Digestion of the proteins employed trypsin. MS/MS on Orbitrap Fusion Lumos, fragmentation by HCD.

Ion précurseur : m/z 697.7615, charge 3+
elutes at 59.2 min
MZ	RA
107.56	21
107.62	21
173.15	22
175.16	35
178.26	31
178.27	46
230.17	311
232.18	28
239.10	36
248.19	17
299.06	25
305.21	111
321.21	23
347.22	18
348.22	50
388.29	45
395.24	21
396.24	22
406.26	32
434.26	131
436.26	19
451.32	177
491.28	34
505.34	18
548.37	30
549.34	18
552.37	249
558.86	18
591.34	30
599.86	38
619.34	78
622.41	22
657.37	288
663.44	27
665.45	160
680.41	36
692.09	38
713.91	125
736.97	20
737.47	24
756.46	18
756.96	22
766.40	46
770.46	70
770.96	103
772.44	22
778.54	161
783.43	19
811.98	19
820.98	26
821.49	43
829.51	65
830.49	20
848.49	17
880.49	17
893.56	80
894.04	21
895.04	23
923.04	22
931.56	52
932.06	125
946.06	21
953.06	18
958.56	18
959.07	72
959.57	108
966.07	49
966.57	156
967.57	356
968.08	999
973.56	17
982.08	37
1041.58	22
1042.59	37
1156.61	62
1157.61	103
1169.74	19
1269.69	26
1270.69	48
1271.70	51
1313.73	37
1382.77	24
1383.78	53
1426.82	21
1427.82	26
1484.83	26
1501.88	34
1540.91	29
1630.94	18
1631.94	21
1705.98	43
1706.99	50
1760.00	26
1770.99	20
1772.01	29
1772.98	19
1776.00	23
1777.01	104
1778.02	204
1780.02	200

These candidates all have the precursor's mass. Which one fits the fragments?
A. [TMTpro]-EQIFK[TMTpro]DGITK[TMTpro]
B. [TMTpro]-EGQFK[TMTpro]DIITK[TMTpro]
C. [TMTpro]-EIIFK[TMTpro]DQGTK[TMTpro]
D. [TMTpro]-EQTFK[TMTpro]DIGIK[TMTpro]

B

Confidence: 0.99
Assigned peaks: b6(2+) 657.37; y2 552.37; y1 451.32; y4 778.54; y3 665.45; b1 434.26; b7(2+) 713.91; tag ion 305.21; b8(2+) iso1 770.96; y5 893.56; b3 619.34; b8(2+) 770.46; y9(2+) 829.51; b4 766.40; b9(2+) iso1 821.49; b5(2+) 599.86; precursor-NH3(3+) 692.09; b6 1313.73; b2 491.28; a1 406.26; a3 591.34; y6(2+) 663.44; b9(2+) 820.98; b7 iso1 1427.82; y7(2+) iso1 737.47; b7 1426.82; y7(2+) 736.97; b9-H2O(2+) 811.98